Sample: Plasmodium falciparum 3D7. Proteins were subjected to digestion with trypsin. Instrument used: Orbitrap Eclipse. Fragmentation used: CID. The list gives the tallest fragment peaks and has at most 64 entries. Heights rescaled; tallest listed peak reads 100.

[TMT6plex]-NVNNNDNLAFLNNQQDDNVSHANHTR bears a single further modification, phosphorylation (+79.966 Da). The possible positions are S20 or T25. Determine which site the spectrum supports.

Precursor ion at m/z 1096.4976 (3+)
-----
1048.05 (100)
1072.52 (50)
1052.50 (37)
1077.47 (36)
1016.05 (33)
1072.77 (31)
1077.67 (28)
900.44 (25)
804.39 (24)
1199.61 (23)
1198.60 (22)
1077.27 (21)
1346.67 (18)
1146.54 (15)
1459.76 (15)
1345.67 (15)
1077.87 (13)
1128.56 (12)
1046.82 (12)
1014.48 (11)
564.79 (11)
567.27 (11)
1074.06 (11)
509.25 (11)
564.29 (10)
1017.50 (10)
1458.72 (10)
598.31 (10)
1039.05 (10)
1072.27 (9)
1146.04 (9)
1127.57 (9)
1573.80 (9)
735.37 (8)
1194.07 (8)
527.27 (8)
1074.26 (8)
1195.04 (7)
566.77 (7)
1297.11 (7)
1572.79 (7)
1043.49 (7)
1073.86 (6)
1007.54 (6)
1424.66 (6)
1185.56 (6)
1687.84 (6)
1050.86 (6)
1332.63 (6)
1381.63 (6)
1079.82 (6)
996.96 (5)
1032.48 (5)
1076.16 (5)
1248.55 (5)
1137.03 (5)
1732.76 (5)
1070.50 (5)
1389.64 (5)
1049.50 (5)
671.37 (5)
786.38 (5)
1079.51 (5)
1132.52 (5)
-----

site: S20 | peptide: [TMT6plex]-NVNNNDNLAFLNNQQDDNVS[Phospho]HANHTR. A modification at S20 accounts for y4 at 527.27, y5 at 598.31 and y6 at 735.37, whereas one at T25 does not.

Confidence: 99%
What each peak is: {"y4-18": 509.25, "y4": 527.27, "y10-98(2+)": 566.77, "y5": 598.31, "b4": 671.37, "y6": 735.37, "y7-98": 804.39, "b6": 900.44, "b7": 1014.48, "y9-98": 1017.50, "b8": 1127.57, "b8 iso1": 1128.56, "y10-98": 1132.52, "b9": 1198.60, "b9 iso1": 1199.61, "b10": 1345.67, "b10 iso1": 1346.67, "b12": 1572.79, "b12 iso1": 1573.80}